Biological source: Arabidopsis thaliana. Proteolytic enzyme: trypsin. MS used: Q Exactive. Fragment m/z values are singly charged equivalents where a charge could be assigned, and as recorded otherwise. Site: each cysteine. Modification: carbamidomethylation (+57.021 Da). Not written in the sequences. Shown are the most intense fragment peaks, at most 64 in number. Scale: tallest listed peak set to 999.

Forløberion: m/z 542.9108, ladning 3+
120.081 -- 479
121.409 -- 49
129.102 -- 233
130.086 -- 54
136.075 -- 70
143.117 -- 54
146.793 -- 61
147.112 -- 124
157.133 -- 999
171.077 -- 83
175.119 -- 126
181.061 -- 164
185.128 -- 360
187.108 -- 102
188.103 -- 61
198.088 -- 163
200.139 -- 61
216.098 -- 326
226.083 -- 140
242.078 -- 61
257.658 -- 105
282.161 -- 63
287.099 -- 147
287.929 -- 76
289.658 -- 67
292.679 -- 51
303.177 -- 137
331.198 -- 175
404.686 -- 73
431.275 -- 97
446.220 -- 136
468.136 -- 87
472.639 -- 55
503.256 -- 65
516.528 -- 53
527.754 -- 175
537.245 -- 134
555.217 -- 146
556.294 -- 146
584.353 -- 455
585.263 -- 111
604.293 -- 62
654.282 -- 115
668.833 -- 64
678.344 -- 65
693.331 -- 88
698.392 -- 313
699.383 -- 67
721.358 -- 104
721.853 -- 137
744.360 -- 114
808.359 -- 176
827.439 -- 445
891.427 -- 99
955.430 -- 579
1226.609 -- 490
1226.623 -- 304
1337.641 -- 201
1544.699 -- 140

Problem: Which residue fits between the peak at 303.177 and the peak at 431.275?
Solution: Taking the difference yields 128.098, in agreement with lysine (K), residue mass 128.095.

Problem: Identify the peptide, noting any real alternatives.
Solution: QNNTDVFDDM(ox)KQR
Probability correct: 0.99

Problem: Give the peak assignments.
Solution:
175.12 → y1
303.18 → y2
431.28 → y3
289.66 → y4²⁺
693.33 → y5
808.36 → y6
404.69 → y6²⁺
955.43 → y7
527.75 → y8²⁺
585.26 → y9²⁺
257.66 → y4-CH4SO²⁺
744.36 → y6-CH4SO
891.43 → y7-CH4SO
226.08 → b2-NH3
555.22 → b5-H2O
654.28 → b6-H2O
537.25 → prec-NH3³⁺
120.08 → imm F

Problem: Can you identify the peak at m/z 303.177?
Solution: m/z 303.177 corresponds to y2, i.e. the last 2 residues (QR), charge 1+.

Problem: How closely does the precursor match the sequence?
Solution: The expected m/z is 542.9107, making the error +0.1 ppm.

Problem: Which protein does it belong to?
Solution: Beta carbonic anhydrase 5, chloroplastic (BCA5, Q94CE3), residues 76 to 88.

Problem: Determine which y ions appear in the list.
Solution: y1, y2, y3, y4, y5, y6, y7, y8 and y9.